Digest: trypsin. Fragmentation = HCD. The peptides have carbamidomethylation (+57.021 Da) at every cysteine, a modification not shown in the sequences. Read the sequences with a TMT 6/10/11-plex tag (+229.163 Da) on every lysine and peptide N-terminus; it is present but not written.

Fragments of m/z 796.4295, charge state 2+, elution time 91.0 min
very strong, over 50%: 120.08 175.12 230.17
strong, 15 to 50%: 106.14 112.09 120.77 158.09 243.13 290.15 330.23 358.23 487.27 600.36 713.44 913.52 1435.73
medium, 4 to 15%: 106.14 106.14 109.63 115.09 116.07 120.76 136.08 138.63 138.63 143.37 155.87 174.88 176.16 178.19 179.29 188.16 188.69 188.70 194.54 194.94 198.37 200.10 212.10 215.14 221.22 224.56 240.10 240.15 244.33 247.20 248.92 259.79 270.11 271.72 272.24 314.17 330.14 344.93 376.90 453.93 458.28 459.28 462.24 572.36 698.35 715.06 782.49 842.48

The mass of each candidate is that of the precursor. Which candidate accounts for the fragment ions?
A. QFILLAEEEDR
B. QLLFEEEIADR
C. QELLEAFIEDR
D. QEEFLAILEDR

Answer: C (QELLEAFIEDR). Matching b and y ions: 3 for A, 3 for B, 8 for C and 4 for D.

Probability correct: 99%
Labelled peaks: 175.12 is y1, 290.15 is y2, 358.23 is b1, 487.27 is b2, 600.36 is b3, 713.44 is b4, 842.48 is b5, 913.52 is b6, 158.09 is y1-NH3, 330.23 is a1, 459.28 is a2, 572.36 is a3, 215.14 is internal EL-CO, 243.13 is internal EL, 314.17 is internal LEA, 112.09 is imm. R-NH3, 120.08 is imm. F, 230.17 is whole tag